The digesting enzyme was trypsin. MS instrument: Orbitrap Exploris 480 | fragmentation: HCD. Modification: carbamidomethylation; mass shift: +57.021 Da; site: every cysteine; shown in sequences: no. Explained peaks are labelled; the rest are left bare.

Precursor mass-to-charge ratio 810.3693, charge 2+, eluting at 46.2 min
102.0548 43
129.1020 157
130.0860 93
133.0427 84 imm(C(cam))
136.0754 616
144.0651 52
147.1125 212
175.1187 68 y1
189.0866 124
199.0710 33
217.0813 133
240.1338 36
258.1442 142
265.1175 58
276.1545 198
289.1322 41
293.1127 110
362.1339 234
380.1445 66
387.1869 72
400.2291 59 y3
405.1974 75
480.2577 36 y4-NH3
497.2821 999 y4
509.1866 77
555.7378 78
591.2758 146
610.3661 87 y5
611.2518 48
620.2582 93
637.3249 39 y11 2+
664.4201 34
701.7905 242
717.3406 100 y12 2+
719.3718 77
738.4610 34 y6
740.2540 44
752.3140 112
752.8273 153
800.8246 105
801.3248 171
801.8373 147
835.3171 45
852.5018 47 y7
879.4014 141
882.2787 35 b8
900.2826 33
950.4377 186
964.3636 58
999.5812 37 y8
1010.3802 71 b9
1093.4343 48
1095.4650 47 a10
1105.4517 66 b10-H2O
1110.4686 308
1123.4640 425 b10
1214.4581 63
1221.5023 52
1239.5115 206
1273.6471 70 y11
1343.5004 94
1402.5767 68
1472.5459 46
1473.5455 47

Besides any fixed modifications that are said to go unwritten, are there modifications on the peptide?
No.

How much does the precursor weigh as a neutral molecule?
Mass (neutral) 1618.724 Da, computed as (m/z − 1.00728) × 2.

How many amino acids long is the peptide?
14 amino acid residues.

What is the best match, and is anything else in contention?
DACGGCFNKIPPQR, strong, 90%
Another precursor seems to contribute: DTYECACKWEEK (2+), giving y1 147.1125, b2 217.0813, y2 276.1545, b3 380.1445, y3 405.1974, b4 509.1866, y4 591.2758, y5 719.3718, b6 740.2540, y6 879.4014, b7 900.2826, y7 950.4377, y8 1110.4686, b9 1214.4581, y9 1239.5115, b10 1343.5004, y10 1402.5767, b11 1472.5459